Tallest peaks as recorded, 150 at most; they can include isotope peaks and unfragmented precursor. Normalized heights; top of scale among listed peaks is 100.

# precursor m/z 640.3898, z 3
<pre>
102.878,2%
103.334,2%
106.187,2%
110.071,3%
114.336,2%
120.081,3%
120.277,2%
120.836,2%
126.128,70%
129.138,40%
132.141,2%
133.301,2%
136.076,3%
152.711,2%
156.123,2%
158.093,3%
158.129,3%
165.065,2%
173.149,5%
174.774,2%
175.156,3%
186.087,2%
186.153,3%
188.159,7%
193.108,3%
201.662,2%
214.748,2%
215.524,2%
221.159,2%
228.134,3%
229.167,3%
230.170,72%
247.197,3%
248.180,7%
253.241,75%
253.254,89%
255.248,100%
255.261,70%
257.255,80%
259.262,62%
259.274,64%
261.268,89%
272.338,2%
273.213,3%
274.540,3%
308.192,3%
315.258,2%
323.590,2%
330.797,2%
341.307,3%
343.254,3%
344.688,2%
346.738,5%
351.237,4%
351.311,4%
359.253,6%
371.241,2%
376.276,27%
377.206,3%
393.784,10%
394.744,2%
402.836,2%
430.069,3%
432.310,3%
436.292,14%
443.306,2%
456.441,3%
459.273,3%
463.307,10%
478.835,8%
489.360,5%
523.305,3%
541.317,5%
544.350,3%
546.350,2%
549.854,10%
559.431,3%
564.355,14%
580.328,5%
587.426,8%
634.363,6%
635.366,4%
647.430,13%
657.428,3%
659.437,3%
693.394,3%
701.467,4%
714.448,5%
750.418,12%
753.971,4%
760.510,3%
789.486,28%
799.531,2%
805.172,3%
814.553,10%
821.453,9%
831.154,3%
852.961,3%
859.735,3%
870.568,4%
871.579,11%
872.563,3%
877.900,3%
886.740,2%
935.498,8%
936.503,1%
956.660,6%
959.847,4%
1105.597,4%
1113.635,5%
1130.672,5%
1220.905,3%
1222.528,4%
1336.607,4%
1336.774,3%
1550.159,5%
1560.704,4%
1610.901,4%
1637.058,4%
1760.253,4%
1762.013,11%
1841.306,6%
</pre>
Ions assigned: y1 +K[+229.1629] at 376.276 | y2 +S at 463.307 | y3 +T at 564.355 | y4 +E at 693.394 | y5 +G at 750.418 | y6 +A at 821.453 | y7 +N at 935.498 | y9 +GI at 1105.597 | b1 +[+229.1629]-K[+229.1629] at 587.426 | b2 +N at 701.467 | b2(2+) at 351.237 | b3 +L at 814.553 | b4 +G at 871.579 | b4(2+) at 436.292 | b6(2+) +IN at 549.854 | y1-NH3 at 359.253 | a1 at 559.431 | cleaved tag at 230.170 | reporter ion at 126.128 | reporter ion at 129.138 | y7 isotope at 936.503
Putative peptide: [+229.1629]-K[+229.1629]NLGINAGETSK[+229.1629]
Assignment confidence: probable, 90%
Modifications: a TMT 6/10/11-plex tag on the N-terminus, a TMT 6/10/11-plex tag on K1 and a TMT 6/10/11-plex tag on K12; Elemental formula: C75[13C]12H150N19[15N]3O25; Error: +1.0 ppm; Intensity explained: 26%; Backbone bonds with an ion: 11 of 11; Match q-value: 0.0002; Species: Mytilus galloprovincialis

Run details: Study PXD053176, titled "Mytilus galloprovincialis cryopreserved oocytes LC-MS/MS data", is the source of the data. Species: Mytilus galloprovincialis. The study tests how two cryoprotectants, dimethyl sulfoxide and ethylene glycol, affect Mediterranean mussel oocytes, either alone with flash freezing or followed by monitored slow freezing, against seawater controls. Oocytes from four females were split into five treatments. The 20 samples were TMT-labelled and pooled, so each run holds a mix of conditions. Conditions of this sample: material: oocytes; multiplexed conditions: seawater control, DMSO 1.5 M, ethylene glycol 1.5 M, each cryoprotectant with flash freezing or monitored slow freezing; fraction: 6. enzyme=trypsin. Instrument = LTQ Orbitrap Elite.